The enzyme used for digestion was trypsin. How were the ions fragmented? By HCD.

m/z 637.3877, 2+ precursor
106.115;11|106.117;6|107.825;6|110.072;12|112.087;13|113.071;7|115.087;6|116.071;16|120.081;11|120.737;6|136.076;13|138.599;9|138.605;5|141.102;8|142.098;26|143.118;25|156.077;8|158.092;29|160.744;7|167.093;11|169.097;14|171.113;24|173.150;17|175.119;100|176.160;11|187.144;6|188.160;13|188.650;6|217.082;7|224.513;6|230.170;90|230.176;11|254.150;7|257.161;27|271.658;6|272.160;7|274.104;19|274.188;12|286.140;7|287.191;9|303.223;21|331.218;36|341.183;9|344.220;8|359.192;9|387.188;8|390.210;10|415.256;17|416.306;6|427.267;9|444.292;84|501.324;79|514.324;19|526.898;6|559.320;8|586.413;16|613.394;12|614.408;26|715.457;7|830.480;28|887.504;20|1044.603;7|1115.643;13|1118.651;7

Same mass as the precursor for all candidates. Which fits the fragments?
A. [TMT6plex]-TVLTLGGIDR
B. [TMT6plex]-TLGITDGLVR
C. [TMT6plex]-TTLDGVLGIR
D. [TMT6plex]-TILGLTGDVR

B.

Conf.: firm, 99%
Annotation:
112.087,Imm-R-NH3
143.118,internal LG-CO
158.092,y1-NH3
171.113,internal LG
175.119,y1
217.082,internal TD
230.170,cleaved tag
254.150,internal GIT-H2O
257.161,y2-NH3
272.160,internal GIT
274.104,internal TDG
274.188,y2
286.140,internal DGL
303.223,a1
331.218,b1
387.188,internal GITD
416.306,a2
427.267,y4-NH3
444.292,y4
501.324,b3
559.320,y5
586.413,a4
614.408,b4
715.457,b5
830.480,b6
887.504,b7